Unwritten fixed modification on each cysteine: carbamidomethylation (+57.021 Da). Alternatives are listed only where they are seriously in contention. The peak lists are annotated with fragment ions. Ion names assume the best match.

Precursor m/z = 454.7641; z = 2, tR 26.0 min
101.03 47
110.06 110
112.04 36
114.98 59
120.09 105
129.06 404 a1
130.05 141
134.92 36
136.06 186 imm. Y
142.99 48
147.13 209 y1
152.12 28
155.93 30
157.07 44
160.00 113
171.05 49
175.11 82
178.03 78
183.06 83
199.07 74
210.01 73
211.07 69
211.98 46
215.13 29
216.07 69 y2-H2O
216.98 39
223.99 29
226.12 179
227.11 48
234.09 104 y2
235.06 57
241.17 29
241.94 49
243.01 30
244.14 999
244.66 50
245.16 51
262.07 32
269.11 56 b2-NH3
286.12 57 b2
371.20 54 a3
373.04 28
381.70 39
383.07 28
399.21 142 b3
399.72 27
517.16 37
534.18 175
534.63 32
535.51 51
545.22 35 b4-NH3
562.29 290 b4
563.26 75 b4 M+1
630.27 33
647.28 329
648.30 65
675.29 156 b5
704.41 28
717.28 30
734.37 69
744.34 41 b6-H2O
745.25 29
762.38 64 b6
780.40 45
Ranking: {"RELYLSK": "80%"}

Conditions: enzyme=trypsin. Precursors were fragmented using HCD. Expect fragment mass errors of up to 0.5 m/z.